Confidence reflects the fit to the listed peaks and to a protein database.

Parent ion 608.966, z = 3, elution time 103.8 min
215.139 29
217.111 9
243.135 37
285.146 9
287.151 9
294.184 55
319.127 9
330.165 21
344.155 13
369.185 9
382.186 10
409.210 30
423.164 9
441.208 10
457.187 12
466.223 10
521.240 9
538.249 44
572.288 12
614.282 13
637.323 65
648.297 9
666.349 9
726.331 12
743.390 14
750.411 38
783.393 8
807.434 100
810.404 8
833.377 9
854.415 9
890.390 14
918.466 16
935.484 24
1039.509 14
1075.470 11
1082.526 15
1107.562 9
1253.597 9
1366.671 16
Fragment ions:
y2: 294.184
y3: 409.210
y4: 538.249
y5: 637.323
y6: 750.411
y7: 807.434
y8: 935.484
y9: 1082.526
y11: 1253.597
y12: 1366.671
b2: 243.135
b3: 330.165
b5: 572.288
b8: 890.390
b10: 1075.470
y8-NH3: 918.466
b7-NH3: 726.331
a2: 215.139
Rank 1: LESELGNM(+15.99)QGLVEDFK, 99%
Modified residues: oxidation on M8
Formula: C78H125N19O29S
Calculated mass: 1823.8611 Da
Bonds covered: 12 of 15
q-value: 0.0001
Precursor neutral mass: 1823.876 Da
Order taken from the database: L1-E2, G6-N7, F15-K16

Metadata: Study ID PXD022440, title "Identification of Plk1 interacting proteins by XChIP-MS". In terms of species, the sample is from Xenopus laevis. Sample details: material: chromatin immunoprecipitate from sperm nuclei replicated in egg extract; extract: formaldehyde cross-linked chromatin immunoprecipitation, in-gel tryptic digest. The sample was digested using trypsin. The mass spectrometer used for acquisition was TripleTOF 4600.